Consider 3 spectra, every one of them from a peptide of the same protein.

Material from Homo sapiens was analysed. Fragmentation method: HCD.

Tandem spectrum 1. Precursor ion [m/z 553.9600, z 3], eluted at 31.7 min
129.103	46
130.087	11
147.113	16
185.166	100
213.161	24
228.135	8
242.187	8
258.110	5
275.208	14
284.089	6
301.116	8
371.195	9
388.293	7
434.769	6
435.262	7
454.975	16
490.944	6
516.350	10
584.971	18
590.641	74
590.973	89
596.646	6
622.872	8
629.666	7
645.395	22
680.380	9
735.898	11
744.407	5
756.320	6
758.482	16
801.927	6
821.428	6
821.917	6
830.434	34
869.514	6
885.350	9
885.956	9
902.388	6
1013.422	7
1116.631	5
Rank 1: GDQDKTEQLEQLKK
Reliability: very high, 99%
Fragment assignments:
* 129.10 = y1-H2O
* 830.43 = precursor^2
* 645.40 = y5
* 147.11 = y1
* 758.48 = y6
* 275.21 = y2
* 735.90 = y12-NH3^2
* 130.09 = y1-NH3
* 516.35 = y4
* 371.20 = int. EQL
* 680.38 = y11^2
* 301.12 = b3
* 622.87 = y10^2
* 435.26 = y7-NH3^2
* 388.29 = y3
* 801.93 = y13^2
* 284.09 = b3-NH3
* 902.39 = b8
* 869.51 = y7-NH3
* 434.77 = y7-H2O^2
* 756.32 = b7-H2O
* 744.41 = y12^2
* 1116.63 = y9

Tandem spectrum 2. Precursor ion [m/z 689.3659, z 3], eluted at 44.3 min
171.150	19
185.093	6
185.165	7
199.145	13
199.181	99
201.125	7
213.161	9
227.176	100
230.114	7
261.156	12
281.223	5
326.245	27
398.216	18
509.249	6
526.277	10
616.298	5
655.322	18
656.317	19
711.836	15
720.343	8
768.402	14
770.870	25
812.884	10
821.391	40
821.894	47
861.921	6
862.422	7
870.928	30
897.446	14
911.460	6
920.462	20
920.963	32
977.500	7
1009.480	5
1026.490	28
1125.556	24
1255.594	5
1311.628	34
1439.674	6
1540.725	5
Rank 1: ILVVTTQGEVEEIEQHNK
Reliability: very high, 99%
Fragment assignments:
* 227.18 = b2
* 199.18 = a2
* 821.89 = y14^2 13C
* 821.39 = y14^2
* 1311.63 = y11
* 920.96 = y16^2 13C
* 870.93 = y15^2
* 1026.49 = y8
* 326.25 = b3
* 770.87 = y13^2
* 1125.56 = y9
* 920.46 = y16^2
* 656.32 = y11^2
* 171.15 = int. VV-CO
* 655.32 = y5
* 398.22 = y3
* 711.84 = y12-NH3^2
* 897.45 = y7
* 768.40 = y6
* 199.15 = int. VV
* 261.16 = y2
* 812.88 = y14-NH3^2
* 526.28 = y4
* 213.16 = int. LV
* 720.34 = y12^2
* 230.11 = int. TQ
* 185.17 = int. LV-CO
* 201.13 = int. VT
* 862.42 = y15-H2O^2 13C
* 509.25 = y4-NH3
* 911.46 = y16-H2O^2
* 1439.67 = y12
* 861.92 = y15-H2O^2
* 1540.73 = y13

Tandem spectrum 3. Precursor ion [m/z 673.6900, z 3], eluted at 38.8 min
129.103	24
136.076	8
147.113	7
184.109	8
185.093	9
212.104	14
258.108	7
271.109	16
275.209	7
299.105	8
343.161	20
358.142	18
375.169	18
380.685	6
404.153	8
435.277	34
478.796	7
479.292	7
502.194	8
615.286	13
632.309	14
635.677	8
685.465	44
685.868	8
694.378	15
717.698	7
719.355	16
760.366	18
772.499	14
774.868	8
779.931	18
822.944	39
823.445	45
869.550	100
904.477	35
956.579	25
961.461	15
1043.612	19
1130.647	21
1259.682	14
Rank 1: NPYSGIQESSSPSPLSIKK
Reliability: very high, 99%
Fragment assignments:
* 869.55 = y8
* 823.45 = y16^2 13C
* 685.47 = y6
* 822.94 = y16^2
* 904.48 = y17^2
* 435.28 = y8^2
* 956.58 = y9
* 129.10 = y1-H2O
* 1130.65 = y11
* 1043.61 = y10
* 760.37 = b7
* 375.17 = b3
* 358.14 = b3-NH3
* 694.38 = y13^2
* 1259.68 = y12
* 212.10 = b2
* 632.31 = b6
* 772.50 = y7
* 615.29 = b6-NH3
* 185.09 = int. SP
* 184.11 = a2
* 136.08 = imm(Y)
* 502.19 = b5-NH3
* 685.87 = y13-NH3^2
* 635.68 = y18^3
* 275.21 = y2
* 147.11 = y1
* 258.11 = int. QE
* 478.80 = y9^2

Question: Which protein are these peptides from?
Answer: Calcium-binding and coiled-coil domain-containing protein 2 (CALCOCO2, Q13137).

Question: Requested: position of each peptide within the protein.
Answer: ILVVTTQGEVEEIEQHNK (133-150), GDQDKTEQLEQLKK (250-263), NPYSGIQESSSPSPLSIKK (378-396).

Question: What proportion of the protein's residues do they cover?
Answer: Residues covered: 51; residues in the protein: 446; coverage: 11%.